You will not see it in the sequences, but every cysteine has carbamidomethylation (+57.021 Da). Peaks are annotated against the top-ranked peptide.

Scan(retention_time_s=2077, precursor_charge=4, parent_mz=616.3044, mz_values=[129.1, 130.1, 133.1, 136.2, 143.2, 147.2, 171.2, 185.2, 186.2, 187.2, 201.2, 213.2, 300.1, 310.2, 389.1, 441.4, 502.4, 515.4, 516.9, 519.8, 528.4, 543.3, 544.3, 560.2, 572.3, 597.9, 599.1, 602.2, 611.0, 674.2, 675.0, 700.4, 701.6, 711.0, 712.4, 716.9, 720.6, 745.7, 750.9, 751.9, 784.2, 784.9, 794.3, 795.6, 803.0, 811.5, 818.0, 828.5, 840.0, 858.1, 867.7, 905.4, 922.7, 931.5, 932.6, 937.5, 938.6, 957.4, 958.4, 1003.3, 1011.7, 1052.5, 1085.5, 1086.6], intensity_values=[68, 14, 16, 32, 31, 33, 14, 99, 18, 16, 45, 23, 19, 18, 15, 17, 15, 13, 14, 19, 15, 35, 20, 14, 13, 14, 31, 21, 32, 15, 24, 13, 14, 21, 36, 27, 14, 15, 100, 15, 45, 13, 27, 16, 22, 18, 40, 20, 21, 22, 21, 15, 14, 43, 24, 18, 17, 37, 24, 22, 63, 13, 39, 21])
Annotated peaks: 147.2 is y1 | 310.2 is y2 | 528.4 is y4 | 599.1 is y5 | 700.4 is y6 | 828.5 is y7 | 957.4 is y8 | 1085.5 is y9 | 543.3 is y9^2 | 716.9 is y12^2 | 516.9 is y13^3 | 803.0 is y14^2 | 931.5 is y16^2 | 750.9 is y19^3 | 213.2 is b2 | 818.0 is b14^2 | 129.1 is y1-H2O | 811.5 is y7-NH3 | 185.2 is a2 | 300.1 is a3 or y5^2 | 441.4 is b4 or y3 | 675.0 is y17^3 or b18^3 | 712.4 is y18^3 or b6-H2O | 1011.7 is y17^2 or b18^2 | 136.2 is imm(Y) | 958.4 is y8 M+1 | 1086.6 is y9 M+1
ID: IVDICEKGDSFIKEQTASMYK
Est. probability: 0.99
Elemental formula: C107H172N26O36S2; Theoretical neutral mass: 2461.1869 Da; Mass error: +0.6 ppm; Bonds covered: 13 of 20; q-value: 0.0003; From protein: ERBB-3 BINDING PROTEIN 1 (EBP1, Q96327); Species: Arabidopsis thaliana; Neutral mass: 2461.188 Da; Residues whose order the peaks leave open: I1-V2, D3-C5, E6-K7, S10-I12, S18-M19

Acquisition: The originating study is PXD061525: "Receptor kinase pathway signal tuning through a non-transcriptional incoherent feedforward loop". The biological material was derived from Arabidopsis thaliana. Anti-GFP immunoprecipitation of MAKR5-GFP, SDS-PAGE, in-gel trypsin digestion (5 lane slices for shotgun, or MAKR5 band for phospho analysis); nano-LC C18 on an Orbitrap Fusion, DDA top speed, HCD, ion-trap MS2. Sample details: treatment: CLE45 peptide; material: seedlings; dose: 20 nM; time: 2 h treatment; extract: anti-GFP immunoprecipitate, MAKR5 gel band 60-100 kDa. enzyme=trypsin. Spectra were acquired on Orbitrap Fusion. Fragment m/z values are accurate only to about 0.5.